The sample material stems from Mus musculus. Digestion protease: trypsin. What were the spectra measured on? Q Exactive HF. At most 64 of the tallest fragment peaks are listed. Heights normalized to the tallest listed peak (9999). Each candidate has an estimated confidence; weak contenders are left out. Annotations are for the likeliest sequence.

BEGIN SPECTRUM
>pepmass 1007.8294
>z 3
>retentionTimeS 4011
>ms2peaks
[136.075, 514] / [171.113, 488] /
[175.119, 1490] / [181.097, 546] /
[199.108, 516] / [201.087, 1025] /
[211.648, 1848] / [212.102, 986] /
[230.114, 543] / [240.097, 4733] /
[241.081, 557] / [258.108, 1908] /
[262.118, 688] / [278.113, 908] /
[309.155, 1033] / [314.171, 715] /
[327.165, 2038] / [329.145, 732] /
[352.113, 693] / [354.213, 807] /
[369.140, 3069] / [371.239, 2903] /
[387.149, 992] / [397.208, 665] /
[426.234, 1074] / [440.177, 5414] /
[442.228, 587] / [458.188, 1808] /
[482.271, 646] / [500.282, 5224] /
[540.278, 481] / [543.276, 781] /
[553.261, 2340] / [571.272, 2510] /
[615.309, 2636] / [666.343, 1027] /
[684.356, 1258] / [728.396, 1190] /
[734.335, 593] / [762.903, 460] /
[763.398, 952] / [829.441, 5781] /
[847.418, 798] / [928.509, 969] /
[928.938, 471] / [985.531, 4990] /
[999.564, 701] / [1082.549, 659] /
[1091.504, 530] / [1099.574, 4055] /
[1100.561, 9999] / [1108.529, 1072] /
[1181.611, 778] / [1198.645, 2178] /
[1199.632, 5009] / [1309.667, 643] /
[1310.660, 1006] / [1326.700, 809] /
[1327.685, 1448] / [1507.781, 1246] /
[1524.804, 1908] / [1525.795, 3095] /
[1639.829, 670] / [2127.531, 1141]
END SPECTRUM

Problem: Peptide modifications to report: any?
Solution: No, there is none to report.

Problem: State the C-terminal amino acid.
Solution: Arginine, symbol R.

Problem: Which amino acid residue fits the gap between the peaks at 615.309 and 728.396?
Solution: The spacing of 113.087 matches leucine or isoleucine (L/I), whose residue mass is 113.084.

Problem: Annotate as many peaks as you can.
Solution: 175.119 y1 +R, 371.239 y3 +PV, 500.282 y4 +E, 615.309 y5 +D, 728.396 y6 +I, 829.441 y7 +T, 928.509 y8 +V, 985.531 y9 +G, 1099.574 y10 +N, 1198.645 y11 +V, 1326.700 y12 +Q, 1524.804 y14 +PT, 762.903 y14 2+, 258.108 b2 +EQ, 387.149 b3 +E, 458.188 b4 +A, 571.272 b5 +I, 684.356 b6 +L, 847.418 b7 +Y, 1108.529 b9 +NF, 354.213 y3-NH3, 482.271 y4-H2O, 1082.549 y10-NH3, 1181.611 y11-NH3, 1309.667 y12-NH3, 1507.781 y14-NH3, 240.097 b2-H2O, 241.081 b2-NH3, 369.140 b3-H2O, 440.177 b4-H2O, 553.261 b5-H2O, 666.343 b6-H2O, 1091.504 b9-NH3, 230.114 a2, 543.276 a5, 171.113 internal PT-CO, 181.097 internal PT-H2O, 199.108 internal PT, 201.087 internal EA, 212.102 internal NP, 262.118 internal NF, 278.113 internal YN, 309.155 internal PTQ-H2O, 314.171 internal EAI, 327.165 internal PTQ, 329.145 internal QEA, 426.234 internal PTQV, 442.228 internal QEAI, 540.278 internal PTQVN, 136.075 Imm-Y, 1310.660 y12-NH3 M+1, 1525.795 y14 M+1

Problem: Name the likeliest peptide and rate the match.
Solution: EQEAILYNFSSTNPTQVNGVTIDEPVR
P(correct): 0.99
Could also be: none